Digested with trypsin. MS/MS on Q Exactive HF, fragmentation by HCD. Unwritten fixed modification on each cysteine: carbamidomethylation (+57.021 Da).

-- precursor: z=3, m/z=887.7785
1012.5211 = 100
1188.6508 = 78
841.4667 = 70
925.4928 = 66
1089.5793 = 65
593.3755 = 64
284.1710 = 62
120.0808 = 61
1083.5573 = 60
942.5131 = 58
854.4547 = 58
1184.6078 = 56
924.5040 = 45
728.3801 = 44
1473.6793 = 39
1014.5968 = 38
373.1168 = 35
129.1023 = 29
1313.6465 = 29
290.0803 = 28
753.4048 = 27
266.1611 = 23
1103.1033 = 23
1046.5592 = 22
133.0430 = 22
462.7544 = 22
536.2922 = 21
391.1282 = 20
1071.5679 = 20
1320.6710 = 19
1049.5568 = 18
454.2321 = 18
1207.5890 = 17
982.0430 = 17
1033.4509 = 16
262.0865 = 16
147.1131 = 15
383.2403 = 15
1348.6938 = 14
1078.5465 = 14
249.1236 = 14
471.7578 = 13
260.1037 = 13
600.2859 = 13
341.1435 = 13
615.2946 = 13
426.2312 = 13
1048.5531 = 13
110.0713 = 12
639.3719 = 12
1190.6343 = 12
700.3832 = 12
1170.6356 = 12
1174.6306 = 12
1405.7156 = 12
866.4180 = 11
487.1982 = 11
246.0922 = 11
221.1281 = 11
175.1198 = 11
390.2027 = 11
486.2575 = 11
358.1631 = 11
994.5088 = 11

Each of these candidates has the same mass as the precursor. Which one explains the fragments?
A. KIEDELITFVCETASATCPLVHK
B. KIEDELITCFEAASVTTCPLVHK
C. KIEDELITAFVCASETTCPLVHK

A.

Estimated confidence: 0.99
What each peak is: 1012.5211 (y9) | 1188.6508 (b10) | 841.4667 (b7) | 925.4928 (y8) | 1089.5793 (b9) | 593.3755 (y5) | 284.1710 (y2) | 120.0808 (Imm-F) | 1083.5573 (y10) | 942.5131 (b8) | 854.4547 (y7) | 1184.6078 (y11) | 924.5040 (b8-H2O) | 728.3801 (b6) | 1473.6793 (y13) | 373.1168 (internal-CET-H2O) | 129.1023 (y1-H2O) | 1313.6465 (y12) | 290.0803 (internal-CE) | 753.4048 (y6) | 266.1611 (y2-H2O) | 133.0430 (Imm-C(cam)) | 462.7544 (b8-H2O(2+)) | 536.2922 (b9-H2O(2+)) | 391.1282 (internal-CET) | 1071.5679 (b9-H2O) | 262.0865 (internal-TC) | 147.1131 (y1) | 383.2403 (y3) | 1348.6938 (b11) | 249.1236 (internal-TF) | 471.7578 (b8(2+)) | 260.1037 (internal-VC) | 615.2946 (b5) | 110.0713 (Imm-H) | 700.3832 (a6) | 1170.6356 (b10-H2O) | 221.1281 (internal-TF-CO) | 486.2575 (b4) | 358.1631 (internal-IED) | 994.5088 (y9-H2O)